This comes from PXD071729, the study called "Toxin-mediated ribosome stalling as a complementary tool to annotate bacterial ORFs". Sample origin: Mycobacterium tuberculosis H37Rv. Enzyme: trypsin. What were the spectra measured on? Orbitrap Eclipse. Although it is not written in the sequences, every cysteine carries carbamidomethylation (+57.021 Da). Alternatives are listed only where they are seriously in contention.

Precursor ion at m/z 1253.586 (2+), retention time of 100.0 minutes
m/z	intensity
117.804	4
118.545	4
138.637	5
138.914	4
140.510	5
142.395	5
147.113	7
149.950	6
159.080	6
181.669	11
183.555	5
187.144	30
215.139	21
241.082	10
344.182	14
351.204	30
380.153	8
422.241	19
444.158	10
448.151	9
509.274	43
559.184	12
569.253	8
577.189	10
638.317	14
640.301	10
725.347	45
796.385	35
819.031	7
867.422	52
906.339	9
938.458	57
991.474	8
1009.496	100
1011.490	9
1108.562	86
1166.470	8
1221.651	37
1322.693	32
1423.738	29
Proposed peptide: TLEEGGAM(ox)DYTTIVAAAASESAGFK
Certainty: confident, 99%
Explained intensity: 83%
Backbone bonds with an ion: 16 of 24
Taxon: Mycobacterium tuberculosis
Residues the ladder does not order: T1-L2, E4-Y10, G23-F24
Peaks accounted for:
117.804	4	unassigned
118.545	4	unassigned
138.637	5	unassigned
138.914	4	unassigned
140.510	5	unassigned
142.395	5	unassigned
147.113	7	y1
149.950	6	unassigned
159.080	6	unassigned
181.669	11	unassigned
183.555	5	unassigned
187.144	30	a2
215.139	21	b2
241.082	10	unassigned
344.182	14	b3
351.204	30	y3
380.153	8	unassigned
422.241	19	y4
444.158	10	unassigned
448.151	9	unassigned
509.274	43	y5
559.184	12	unassigned
569.253	8	b6-H2O
577.189	10	unassigned
638.317	14	y6
640.301	10	b7-H2O
725.347	45	y7
796.385	35	y8
819.031	7	unassigned
867.422	52	y9
906.339	9	unassigned
938.458	57	y10
991.474	8	y11-H2O
1009.496	100	y11
1011.490	9	unassigned
1108.562	86	y12
1166.470	8	b11-H2O
1221.651	37	y13
1322.693	32	y14
1423.738	29	y15